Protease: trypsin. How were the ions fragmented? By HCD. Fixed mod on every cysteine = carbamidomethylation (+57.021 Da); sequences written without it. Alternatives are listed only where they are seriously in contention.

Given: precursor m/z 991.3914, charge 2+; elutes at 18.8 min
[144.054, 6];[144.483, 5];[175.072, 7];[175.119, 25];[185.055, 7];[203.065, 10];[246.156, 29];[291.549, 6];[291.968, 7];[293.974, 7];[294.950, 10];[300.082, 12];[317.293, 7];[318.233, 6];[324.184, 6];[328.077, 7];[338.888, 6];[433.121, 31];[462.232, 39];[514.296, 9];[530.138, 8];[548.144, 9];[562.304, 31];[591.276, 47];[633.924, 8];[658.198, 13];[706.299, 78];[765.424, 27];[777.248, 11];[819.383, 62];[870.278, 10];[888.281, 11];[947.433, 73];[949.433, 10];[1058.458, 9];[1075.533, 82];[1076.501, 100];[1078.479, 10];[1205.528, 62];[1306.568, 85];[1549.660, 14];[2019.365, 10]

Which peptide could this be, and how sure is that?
{"DSDDDQTEEQLDESEAR": "99%"}

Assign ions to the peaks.
y1+: 175.119
y2+: 246.156
y4+: 462.232
y5+: 591.276
y6+: 706.299
y7+: 819.383
y8+: 947.433
y9+: 1076.501
y10+: 1205.528
y11+: 1306.568
y13+: 1549.660
b2+: 203.065
b4+: 433.121
b5+: 548.144
b7+: 777.248
y9-H2O+: 1058.458
b2-H2O+: 185.055
b3-H2O+: 300.082
b5-H2O+: 530.138
b6-H2O+: 658.198
b8-H2O+: 888.281
a2+: 175.072